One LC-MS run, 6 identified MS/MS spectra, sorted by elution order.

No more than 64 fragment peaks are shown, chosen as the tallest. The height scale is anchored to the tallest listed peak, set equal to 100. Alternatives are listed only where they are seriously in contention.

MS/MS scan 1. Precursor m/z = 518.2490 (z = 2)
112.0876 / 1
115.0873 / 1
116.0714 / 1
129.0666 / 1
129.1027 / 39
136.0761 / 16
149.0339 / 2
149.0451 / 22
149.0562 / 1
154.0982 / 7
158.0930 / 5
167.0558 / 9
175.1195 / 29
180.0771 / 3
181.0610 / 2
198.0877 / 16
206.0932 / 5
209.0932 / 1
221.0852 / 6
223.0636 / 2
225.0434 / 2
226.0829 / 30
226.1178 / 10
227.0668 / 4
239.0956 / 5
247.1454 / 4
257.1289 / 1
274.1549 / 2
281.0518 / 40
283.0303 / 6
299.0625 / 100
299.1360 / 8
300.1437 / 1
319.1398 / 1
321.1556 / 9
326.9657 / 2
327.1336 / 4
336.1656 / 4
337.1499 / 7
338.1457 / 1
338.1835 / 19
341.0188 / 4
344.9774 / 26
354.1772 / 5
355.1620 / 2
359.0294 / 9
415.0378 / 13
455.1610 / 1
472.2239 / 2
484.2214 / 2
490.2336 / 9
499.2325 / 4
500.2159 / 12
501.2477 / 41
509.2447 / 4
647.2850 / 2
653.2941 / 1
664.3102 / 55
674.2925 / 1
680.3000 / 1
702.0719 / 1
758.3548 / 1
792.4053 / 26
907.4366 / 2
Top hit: QDKYYYR - 0.99
Mass error: +1.3 ppm
From protein: 6-phosphofructo-2-kinase/fructose-2,6-bisphosphatase 3 (PFKFB3, Q16875)
Stretches of unproven order: none
Peak annotations: 112.0876 -> imm R-NH3, 136.0761 -> imm Y, 158.0930 -> y1-NH3, 175.1195 -> y1, 226.0829 -> b2-H2O, 227.0668 -> b2-NH3, 321.1556 -> y2-NH3, 338.1835 -> y2, 354.1772 -> b3-H2O, 355.1620 -> b3-NH3, 484.2214 -> y3-NH3, 501.2477 -> y3, 509.2447 -> prec-H2O^2, 647.2850 -> y4-NH3, 664.3102 -> y4, 680.3000 -> b5-H2O, 792.4053 -> y5, 907.4366 -> y6

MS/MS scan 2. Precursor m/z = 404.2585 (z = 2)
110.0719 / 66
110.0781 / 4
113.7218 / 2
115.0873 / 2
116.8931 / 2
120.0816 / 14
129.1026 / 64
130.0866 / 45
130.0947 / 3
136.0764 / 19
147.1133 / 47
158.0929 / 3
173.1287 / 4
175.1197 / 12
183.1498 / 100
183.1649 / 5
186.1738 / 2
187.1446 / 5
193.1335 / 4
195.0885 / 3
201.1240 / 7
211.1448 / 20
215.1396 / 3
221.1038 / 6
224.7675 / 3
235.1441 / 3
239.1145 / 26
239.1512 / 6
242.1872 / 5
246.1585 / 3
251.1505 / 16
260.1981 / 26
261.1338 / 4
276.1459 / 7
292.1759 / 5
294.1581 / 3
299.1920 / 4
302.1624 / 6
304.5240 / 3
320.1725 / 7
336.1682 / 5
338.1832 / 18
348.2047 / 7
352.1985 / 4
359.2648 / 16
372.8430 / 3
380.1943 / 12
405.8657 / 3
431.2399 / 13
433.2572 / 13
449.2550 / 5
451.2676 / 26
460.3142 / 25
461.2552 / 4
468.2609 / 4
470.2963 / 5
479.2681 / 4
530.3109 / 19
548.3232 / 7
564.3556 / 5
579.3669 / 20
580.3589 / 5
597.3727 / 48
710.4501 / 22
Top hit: PLHTVLK - 0.99
Mass error: +1.3 ppm
Stretches of unproven order: none
Peak annotations: 110.0719 -> imm H, 129.1026 -> y1-H2O, 130.0866 -> y1-NH3, 147.1133 -> y1, 173.1287 -> internal TV-CO, 183.1498 -> a2, 193.1335 -> b2-H2O, 201.1240 -> internal TV, 211.1448 -> b2, 221.1038 -> internal HT-H2O, 239.1145 -> internal HT, 242.1872 -> y2-H2O, 251.1505 -> internal LH, 260.1981 -> y2, 299.1920 -> y5^2, 320.1725 -> internal HTV-H2O, 338.1832 -> internal HTV, 348.2047 -> b3, 352.1985 -> internal LHT, 359.2648 -> y3, 431.2399 -> b4-H2O, 449.2550 -> b4, 451.2676 -> internal LHTV, 460.3142 -> y4, 530.3109 -> b5-H2O, 548.3232 -> b5, 579.3669 -> y5-H2O, 597.3727 -> y5, 710.4501 -> y6

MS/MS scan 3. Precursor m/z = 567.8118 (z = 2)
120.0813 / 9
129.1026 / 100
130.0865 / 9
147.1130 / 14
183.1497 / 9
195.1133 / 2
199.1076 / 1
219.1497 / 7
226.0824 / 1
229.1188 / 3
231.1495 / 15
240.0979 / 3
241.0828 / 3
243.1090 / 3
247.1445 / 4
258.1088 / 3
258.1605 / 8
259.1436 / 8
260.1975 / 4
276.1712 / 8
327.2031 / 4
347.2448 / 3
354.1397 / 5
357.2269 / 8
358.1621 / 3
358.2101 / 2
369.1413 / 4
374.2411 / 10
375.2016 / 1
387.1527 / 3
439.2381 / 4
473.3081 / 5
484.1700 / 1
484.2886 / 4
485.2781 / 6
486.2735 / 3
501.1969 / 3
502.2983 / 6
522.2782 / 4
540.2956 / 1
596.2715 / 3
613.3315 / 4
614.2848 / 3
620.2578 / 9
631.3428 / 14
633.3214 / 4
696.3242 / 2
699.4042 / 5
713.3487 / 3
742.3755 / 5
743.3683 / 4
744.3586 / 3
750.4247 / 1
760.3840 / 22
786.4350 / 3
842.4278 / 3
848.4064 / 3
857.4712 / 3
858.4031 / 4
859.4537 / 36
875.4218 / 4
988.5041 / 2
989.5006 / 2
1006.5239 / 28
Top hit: KFVEEQNLK - 0.99
Mass error: +0.9 ppm
From protein: 6-phosphofructo-2-kinase/fructose-2,6-bisphosphatase 3 (PFKFB3, Q16875)
Stretches of unproven order: none
Peak annotations: 120.0813 -> imm F, 129.1026 -> y1-H2O, 130.0865 -> y1-NH3, 147.1130 -> y1, 219.1497 -> internal FV-CO, 229.1188 -> internal VE, 240.0979 -> internal EQ-H2O, 243.1090 -> internal QN, 247.1445 -> internal FV, 258.1088 -> internal EQ, 258.1605 -> b2-H2O, 259.1436 -> b2-NH3, 260.1975 -> y2, 276.1712 -> b2, 347.2448 -> a3, 357.2269 -> b3-H2O, 358.1621 -> internal VEE, 358.2101 -> b3-NH3, 369.1413 -> internal EEQ-H2O, 374.2411 -> y3, 387.1527 -> internal EEQ, 484.2886 -> y4-H2O, 485.2781 -> y4-NH3, 486.2735 -> b4-H2O, 501.1969 -> internal EEQN, 502.2983 -> y4, 613.3315 -> y5-H2O, 631.3428 -> y5, 633.3214 -> b5, 742.3755 -> y6-H2O, 743.3683 -> b6-H2O, 744.3586 -> b6-NH3, 760.3840 -> y6, 842.4278 -> y7-NH3, 858.4031 -> b7-NH3, 859.4537 -> y7, 875.4218 -> b7, 988.5041 -> b8, 989.5006 -> y8-NH3, 1006.5239 -> y8

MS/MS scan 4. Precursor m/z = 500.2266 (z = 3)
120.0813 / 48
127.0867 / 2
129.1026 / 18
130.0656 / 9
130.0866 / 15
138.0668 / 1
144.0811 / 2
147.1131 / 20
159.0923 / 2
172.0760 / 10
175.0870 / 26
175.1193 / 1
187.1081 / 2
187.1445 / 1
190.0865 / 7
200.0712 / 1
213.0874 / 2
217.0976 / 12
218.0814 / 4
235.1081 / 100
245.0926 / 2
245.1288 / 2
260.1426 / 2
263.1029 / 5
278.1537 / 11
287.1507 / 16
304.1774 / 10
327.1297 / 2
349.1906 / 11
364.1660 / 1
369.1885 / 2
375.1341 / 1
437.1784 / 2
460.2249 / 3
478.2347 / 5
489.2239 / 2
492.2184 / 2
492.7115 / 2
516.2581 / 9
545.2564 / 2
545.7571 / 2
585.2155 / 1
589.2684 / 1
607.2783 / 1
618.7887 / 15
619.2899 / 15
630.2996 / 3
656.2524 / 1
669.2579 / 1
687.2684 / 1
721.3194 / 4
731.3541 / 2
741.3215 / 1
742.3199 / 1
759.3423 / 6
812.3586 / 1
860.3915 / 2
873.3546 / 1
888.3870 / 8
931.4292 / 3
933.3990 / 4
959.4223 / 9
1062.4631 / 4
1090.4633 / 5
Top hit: N[Deamidated]FFRPDNEEAMK - 0.99
Mass error: +1.4 ppm
From protein: 6-phosphofructo-2-kinase/fructose-2,6-bisphosphatase 3 (PFKFB3, Q16875)
Stretches of unproven order: N1-F2, P5-D6
Peak annotations: 120.0813 -> imm F, 129.1026 -> y1-H2O, 130.0866 -> y1-NH3, 147.1131 -> y1, 213.0874 -> internal PD, 235.1081 -> a2, 245.0926 -> b2-H2O, 260.1426 -> y2-H2O, 263.1029 -> b2, 278.1537 -> y2, 304.1774 -> internal FR, 327.1297 -> internal PDN, 349.1906 -> y3, 369.1885 -> internal RPD, 460.2249 -> y4-H2O, 478.2347 -> y4, 516.2581 -> internal FRPD, 545.2564 -> y9^2, 545.7571 -> y9^2 iso1, 585.2155 -> internal PDNEE, 589.2684 -> y5-H2O, 607.2783 -> y5, 618.7887 -> y10^2, 619.2899 -> y10^2 iso1, 656.2524 -> internal PDNEEA, 721.3194 -> y6, 933.3990 -> y8

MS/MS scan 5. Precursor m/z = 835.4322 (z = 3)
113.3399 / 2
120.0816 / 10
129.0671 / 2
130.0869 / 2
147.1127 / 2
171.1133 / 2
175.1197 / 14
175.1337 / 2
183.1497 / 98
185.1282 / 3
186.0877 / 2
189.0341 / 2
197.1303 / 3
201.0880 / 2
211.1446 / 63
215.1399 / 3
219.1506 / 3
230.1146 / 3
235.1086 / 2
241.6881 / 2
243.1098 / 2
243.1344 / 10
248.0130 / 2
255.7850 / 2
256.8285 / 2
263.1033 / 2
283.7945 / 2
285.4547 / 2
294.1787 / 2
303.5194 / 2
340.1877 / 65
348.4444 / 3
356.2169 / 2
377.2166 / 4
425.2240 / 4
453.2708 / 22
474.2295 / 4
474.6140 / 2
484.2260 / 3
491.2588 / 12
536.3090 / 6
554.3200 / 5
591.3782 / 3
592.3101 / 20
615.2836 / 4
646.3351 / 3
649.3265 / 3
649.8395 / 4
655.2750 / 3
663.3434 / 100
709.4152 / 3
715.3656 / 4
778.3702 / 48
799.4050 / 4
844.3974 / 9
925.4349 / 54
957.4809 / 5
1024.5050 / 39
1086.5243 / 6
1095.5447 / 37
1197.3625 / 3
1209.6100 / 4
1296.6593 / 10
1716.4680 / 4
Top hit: [Acetyl]-VRRFLSEEGGHVAVFDATNTTR - 0.90
Mass error: +7.2 ppm
From protein: 6-phosphofructo-2-kinase/fructose-2,6-bisphosphatase 4 (PFKFB4, Q16877)
Stretches of unproven order: V1-V12
Peak annotations: 120.0816 -> imm F, 171.1133 -> internal VA, 175.1197 -> y1, 235.1086 -> internal FD-CO, 263.1033 -> internal FD, 377.2166 -> y3, 474.2295 -> y4-NH3, 491.2588 -> y4, 592.3101 -> y5, 663.3434 -> y6, 778.3702 -> y7, 925.4349 -> y8, 1024.5050 -> y9, 1095.5447 -> y10

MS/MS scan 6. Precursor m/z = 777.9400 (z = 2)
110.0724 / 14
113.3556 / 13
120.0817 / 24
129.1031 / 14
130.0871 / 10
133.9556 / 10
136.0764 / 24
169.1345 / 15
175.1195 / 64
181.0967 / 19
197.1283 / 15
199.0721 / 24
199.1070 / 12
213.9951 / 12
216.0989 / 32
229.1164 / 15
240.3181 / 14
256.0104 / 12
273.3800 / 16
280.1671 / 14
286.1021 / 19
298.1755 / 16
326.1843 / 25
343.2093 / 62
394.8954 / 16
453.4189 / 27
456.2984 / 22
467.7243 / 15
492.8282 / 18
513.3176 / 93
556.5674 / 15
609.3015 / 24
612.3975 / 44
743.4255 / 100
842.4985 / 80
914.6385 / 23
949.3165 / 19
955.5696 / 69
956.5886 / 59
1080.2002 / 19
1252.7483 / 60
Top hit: TNSPTVIVMVGLPAR - 0.99
Mass error: +3.5 ppm
From protein: 6-phosphofructo-2-kinase/fructose-2,6-bisphosphatase 3 (PFKFB3, Q16875)
Stretches of unproven order: T1-N2, P4-V6, M9-V10, P13-A14
Peak annotations: 175.1195 -> y1, 181.0967 -> internal PT-H2O, 199.0721 -> b2-NH3, 199.1070 -> internal PT, 216.0989 -> b2, 280.1671 -> internal PTV-H2O, 286.1021 -> b3-NH3, 298.1755 -> internal PTV, 326.1843 -> y3-NH3, 343.2093 -> y3, 456.2984 -> y4, 513.3176 -> y5, 743.4255 -> y7, 842.4985 -> y8, 955.5696 -> y9, 1252.7483 -> y12

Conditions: Species of origin: Homo sapiens. The spectra were recorded with HCD fragmentation.